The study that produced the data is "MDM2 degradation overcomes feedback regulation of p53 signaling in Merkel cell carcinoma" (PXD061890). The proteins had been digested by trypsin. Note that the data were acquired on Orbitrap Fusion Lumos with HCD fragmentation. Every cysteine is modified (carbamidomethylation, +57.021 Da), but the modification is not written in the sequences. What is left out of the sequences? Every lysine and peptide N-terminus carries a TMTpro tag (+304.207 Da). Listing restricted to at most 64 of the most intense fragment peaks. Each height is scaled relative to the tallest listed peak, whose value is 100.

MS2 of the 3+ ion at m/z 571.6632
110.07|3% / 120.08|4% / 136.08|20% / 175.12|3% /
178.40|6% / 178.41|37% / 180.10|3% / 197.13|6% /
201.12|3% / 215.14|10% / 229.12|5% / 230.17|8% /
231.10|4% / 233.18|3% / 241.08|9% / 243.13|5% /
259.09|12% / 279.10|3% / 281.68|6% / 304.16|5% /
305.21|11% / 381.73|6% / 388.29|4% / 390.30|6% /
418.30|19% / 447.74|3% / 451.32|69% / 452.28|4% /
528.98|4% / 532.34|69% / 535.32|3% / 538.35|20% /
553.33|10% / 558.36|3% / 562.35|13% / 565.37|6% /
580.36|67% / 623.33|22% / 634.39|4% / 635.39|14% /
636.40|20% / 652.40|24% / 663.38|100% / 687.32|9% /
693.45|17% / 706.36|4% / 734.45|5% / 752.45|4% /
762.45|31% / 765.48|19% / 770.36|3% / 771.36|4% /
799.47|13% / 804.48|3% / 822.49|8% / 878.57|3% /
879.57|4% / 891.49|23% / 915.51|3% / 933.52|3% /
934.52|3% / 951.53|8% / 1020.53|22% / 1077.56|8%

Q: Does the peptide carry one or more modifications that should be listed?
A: No, none.

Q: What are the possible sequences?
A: INMVEELEK - 0.99

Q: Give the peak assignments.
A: 451.32 = y1, 580.36 = y2, 693.45 = y3, 822.49 = y4, 951.53 = y5, 418.30 = b1, 532.34 = b2, 663.38 = b3, 762.45 = b4, 891.49 = b5, 1020.53 = b6, 562.35 = y2-H2O, 281.68 = y2-H2O++, 804.48 = y4-H2O, 933.52 = y5-H2O, 390.30 = a1, 635.39 = a3, 734.45 = a4, 201.12 = internal-VE-CO, 215.14 = internal-EL-CO, 229.12 = internal-VE, 231.10 = internal-EE-CO, 241.08 = internal-EE-H2O, 243.13 = internal-EL, 259.09 = internal-EE, 305.21 = whole tag, 934.52 = y5-H2O 13C
Probable second peptide in the scan: IFAYYDVSK, 3+, precursor 572.00. Ions: 538.35 = y2, 565.37 = b2, 636.40 = b3, 752.45 = y4, 799.47 = b4, 915.51 = y5, 1077.56 = b6